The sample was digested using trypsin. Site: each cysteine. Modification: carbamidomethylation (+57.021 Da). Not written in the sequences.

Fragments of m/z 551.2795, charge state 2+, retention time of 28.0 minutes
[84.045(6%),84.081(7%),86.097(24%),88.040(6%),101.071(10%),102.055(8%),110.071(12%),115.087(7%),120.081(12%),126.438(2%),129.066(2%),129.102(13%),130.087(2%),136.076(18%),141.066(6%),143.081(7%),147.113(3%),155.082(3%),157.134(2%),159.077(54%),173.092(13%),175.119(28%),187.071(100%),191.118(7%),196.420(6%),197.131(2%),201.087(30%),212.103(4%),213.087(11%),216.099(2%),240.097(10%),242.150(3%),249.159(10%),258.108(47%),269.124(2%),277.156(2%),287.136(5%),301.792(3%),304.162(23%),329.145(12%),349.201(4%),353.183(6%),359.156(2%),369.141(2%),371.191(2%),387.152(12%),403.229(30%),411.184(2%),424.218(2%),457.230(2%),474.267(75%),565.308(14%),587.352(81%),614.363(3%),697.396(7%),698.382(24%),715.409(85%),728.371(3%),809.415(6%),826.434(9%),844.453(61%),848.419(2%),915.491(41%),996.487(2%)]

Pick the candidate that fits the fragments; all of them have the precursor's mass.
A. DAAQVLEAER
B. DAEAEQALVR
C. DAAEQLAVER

The answer is C, DAAEQLAVER.

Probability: 0.99
Fragment assignments: {"y1+": 175.119, "y2+": 304.162, "y3+": 403.229, "y4+": 474.267, "y5+": 587.352, "y6+": 715.409, "y7+": 844.453, "y8+": 915.491, "b2+": 187.071, "b3+": 258.108, "b4+": 387.152, "y2-NH3+": 287.136, "y6-H2O+": 697.396, "y6-NH3+": 698.382, "y6-H2O++": 349.201, "y7-H2O+": 826.434, "b3-H2O+": 240.097, "b4-H2O+": 369.141, "a1+": 88.040, "a2+": 159.077, "a4+": 359.156, "int(AA-CO)": 115.087, "int(AA)": 143.081, "int(AE-CO)": 173.092, "int(AE)": 201.087, "int(QL)": 242.150, "int(AEQ)": 329.145, "int(EQL-H2O)": 353.183, "int(EQL)": 371.191, "immonium E-H2O": 84.045, "immonium L/I": 86.097, "immonium Q": 101.071, "immonium E": 102.055}